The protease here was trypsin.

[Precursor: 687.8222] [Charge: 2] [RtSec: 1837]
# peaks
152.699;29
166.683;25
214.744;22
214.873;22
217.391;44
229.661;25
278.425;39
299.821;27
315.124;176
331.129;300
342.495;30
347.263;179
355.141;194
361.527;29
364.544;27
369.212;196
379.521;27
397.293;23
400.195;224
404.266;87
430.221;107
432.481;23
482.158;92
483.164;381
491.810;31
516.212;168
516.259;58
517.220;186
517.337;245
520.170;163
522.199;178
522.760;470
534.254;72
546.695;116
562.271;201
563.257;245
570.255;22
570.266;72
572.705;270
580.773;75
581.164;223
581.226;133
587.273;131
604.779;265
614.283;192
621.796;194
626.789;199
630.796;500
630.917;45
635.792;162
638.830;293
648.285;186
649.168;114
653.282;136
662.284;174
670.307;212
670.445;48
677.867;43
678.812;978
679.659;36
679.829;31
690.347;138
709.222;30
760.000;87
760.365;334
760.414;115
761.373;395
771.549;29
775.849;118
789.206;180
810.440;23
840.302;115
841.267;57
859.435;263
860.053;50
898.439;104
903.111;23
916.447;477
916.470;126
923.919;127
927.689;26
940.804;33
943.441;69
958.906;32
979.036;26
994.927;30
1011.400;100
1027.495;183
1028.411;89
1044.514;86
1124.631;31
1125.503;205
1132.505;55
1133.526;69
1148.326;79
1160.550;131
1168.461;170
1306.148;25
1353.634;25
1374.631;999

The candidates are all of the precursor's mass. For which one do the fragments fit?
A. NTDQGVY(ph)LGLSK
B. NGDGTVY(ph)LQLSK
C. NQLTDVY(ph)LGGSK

Choice A, NTDQGVY(ph)LGLSK.

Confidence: very high
Peak assignments:
b3 331.129
y7++ 430.221
y5 517.337
y9++ 522.760
y11-H2O++ 621.796
y11++ 630.796
precursor-H3PO4++ 638.830
precursor-H2O++ 678.812
y6 760.365
b7-H2O 840.302
y7 859.435
y8-H2O 898.439
y8 916.447
y9-NH3 1027.495
b9 1028.411
y9 1044.514
precursor 1374.631